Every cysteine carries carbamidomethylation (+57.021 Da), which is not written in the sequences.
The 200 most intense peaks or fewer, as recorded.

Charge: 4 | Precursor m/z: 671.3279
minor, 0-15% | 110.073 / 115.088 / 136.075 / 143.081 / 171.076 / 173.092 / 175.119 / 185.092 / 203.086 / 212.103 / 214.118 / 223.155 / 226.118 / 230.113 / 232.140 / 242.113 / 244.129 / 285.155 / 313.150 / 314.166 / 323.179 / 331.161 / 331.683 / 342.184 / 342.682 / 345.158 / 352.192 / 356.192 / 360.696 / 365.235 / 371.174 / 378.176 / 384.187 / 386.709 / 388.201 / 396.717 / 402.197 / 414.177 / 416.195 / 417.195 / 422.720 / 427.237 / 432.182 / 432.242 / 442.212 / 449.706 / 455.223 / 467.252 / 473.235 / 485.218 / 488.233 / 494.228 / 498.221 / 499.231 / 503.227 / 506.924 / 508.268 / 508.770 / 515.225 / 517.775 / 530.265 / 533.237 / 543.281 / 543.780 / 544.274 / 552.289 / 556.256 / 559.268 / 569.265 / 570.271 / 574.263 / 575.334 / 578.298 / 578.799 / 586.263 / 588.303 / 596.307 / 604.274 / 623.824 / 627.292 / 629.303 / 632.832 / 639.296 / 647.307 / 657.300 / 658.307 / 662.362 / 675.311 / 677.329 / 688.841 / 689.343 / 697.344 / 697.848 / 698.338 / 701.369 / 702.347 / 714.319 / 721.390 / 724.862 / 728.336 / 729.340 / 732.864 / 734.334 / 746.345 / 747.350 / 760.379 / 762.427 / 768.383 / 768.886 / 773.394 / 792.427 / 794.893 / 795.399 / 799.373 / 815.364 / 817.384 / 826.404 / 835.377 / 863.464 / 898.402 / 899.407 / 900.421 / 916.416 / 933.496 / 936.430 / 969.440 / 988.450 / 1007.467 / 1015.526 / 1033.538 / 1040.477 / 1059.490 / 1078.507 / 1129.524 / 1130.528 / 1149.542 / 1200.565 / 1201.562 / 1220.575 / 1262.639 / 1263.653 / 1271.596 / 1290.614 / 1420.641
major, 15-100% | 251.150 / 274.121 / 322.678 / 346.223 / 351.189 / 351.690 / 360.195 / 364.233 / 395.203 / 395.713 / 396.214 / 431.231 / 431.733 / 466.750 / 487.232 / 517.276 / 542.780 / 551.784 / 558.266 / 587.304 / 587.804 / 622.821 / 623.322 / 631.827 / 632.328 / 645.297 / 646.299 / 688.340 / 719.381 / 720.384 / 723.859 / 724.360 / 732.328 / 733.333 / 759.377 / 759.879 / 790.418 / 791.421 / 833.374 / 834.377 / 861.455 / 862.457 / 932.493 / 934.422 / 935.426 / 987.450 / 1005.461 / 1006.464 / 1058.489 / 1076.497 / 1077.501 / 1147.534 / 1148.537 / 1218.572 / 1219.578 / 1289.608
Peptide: HLLPNSGAAATSAAMAAAAATTSSYYGR
Confidence in the match: 0.99
PTMs: none
Precursor mass error: -1.6 ppm
Bonds covered: 24 of 27
Protein's organism: Homo sapiens
Precursor neutral mass: 2681.282 Da
Fragment annotation:
immonium H	110.073
immonium Y	136.075
internal AA	143.081
internal AT	173.092
y1	175.119
internal AM	203.086
internal PN	212.103
internal AAA	214.118
a2	223.155
internal AAT-H2O	226.118
internal SAA	230.113
y2	232.140
internal AAT	244.129
b2	251.150
internal AAM	274.121
internal AAAA	285.155
b6-H2O(2+)	322.678
b6-H2O(2+)+i	323.179
internal AATS	331.161
b6(2+)	331.683
internal AAMA	345.158
b3-H2O	346.223
b7-H2O(2+)	351.189
b7-H2O(2+)+i	351.690
b7-H2O(2+)+2i	352.192
b7(2+)	360.195
b7(2+)+i	360.696
b3	364.233
b3+i	365.235
y3-NH3	378.176
b8-H2O(2+)	386.709
y3	395.203
b8(2+)	395.713
b8(2+)+i	396.214
b8(2+)+2i	396.717
b9-NH3(2+)	422.720
b9(2+)	431.231
b9(2+)+i	431.733
b10(2+)	466.750
b10(2+)+i	467.252
y9-H2O(2+)	494.228
b11-H2O(2+)	508.268
b11-H2O(2+)+i	508.770
b11(2+)	517.276
b11(2+)+i	517.775
b12-H2O(2+)	551.784
b12-H2O(2+)+i	552.289
y4	558.266
y4+i	559.268
b5	575.334
b13-H2O(2+)	587.304
b13-H2O(2+)+i	587.804
b13-H2O(2+)+2i	588.303
b13(2+)	596.307
b14-H2O(2+)	622.821
b14-H2O(2+)+i	623.322
b14-H2O(2+)+2i	623.824
y5-H2O	627.292
b14(2+)	631.827
b14(2+)+i	632.328
b14(2+)+2i	632.832
y5	645.297
y5+i	646.299
y5+2i	647.307
b6	662.362
b15-H2O(2+)	688.340
b15-H2O(2+)+i	688.841
b15-H2O(2+)+2i	689.343
b15(2+)	697.344
b15(2+)+i	697.848
b7-H2O	701.369
y6-H2O	714.319
b7	719.381
b7+i	720.384
b7+2i	721.390
b16-H2O(2+)	723.859
b16-H2O(2+)+i	724.360
b16-H2O(2+)+2i	724.862
y6	732.328
b16(2+)	732.864
y6+i	733.333
y6+2i	734.334
y15(2+)	746.345
b17-H2O(2+)	759.377
b17-H2O(2+)+i	759.879
b17-H2O(2+)+2i	760.379
a8	762.427
b17(2+)	768.383
b17(2+)+i	768.886
b8-NH3	773.394
b8	790.418
b8+i	791.421
b8+2i	792.427
b18-H2O(2+)	794.893
b18-H2O(2+)+i	795.399
y7-H2O	815.364
y7	833.374
y7+i	834.377
y7+2i	835.377
b9	861.455
b9+i	862.457
b9+2i	863.464
y8-H2O	916.416
b10	932.493
b10+i	933.496
y8	934.422
y8+i	935.426
y8+2i	936.430
y9-H2O	987.450
y9-H2O+i	988.450
y9	1005.461
y9+i	1006.464
y9+2i	1007.467
b11-H2O	1015.526
b11	1033.538
y10-H2O	1058.489
y10-H2O+i	1059.490
y10	1076.497
y10+i	1077.501
y10+2i	1078.507
y11-H2O	1129.524
y11-H2O+i	1130.528
y11	1147.534
y11+i	1148.537
y11+2i	1149.542
y12-H2O	1200.565
y12-H2O+i	1201.562
y12	1218.572
y12+i	1219.578
y12+2i	1220.575
b14	1262.639
b14+i	1263.653
y13-H2O	1271.596
y13	1289.608
y13+i	1290.614
y14	1420.641

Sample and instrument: The sample under study is from Homo sapiens. Proteolysis: trypsin. Frag. method: HCD.